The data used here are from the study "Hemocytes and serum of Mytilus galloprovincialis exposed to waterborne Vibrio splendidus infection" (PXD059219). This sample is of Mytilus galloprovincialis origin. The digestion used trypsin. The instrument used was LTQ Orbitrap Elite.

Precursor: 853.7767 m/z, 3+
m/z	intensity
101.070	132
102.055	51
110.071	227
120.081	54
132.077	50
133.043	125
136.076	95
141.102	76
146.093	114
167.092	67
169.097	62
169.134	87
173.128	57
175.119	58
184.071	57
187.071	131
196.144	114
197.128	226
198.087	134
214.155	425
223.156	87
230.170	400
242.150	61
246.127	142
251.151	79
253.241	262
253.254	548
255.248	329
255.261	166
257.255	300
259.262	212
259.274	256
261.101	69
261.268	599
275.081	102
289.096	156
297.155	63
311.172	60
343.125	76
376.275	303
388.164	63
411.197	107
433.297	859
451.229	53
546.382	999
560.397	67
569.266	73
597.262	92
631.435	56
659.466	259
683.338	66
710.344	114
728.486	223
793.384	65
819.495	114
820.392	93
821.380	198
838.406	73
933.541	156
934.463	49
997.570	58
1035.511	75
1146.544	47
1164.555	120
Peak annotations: 376.28 [y1] | 433.30 [y2] | 546.38 [y3] | 659.47 [y4] | 819.50 [y5] | 933.54 [y6] | 242.15 [b2] | 838.41 [b8] | 683.34 [b7-18] | 820.39 [b8-18] | 821.38 [b8-17] | 411.20 [b8-17^2] | 934.46 [b9-17] | 1035.51 [b10-17] | 1164.56 [b11-17] | 101.07 [a1] | 214.16 [a2] | 187.07 [int(GE)] | 223.16 [int(HI-28)] | 251.15 [int(HI)] | 275.08 [int(NC[Carbamidomethyl])] | 388.16 [int(LNC[Carbamidomethyl])] | 102.06 [imm E] | 110.07 [imm H] | 133.04 [imm C(cam)] | 230.17 [intact tag]
Call: QIGESSVHITEMNSLNC[Carbamidomethyl]IIGK[TMT6plex], 0.90
Modifications: carbamidomethylation on C17 and a TMT 6/10/11-plex tag on K21
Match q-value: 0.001
Stretches of unproven order: Q1-I2, G3-H8, I9-L15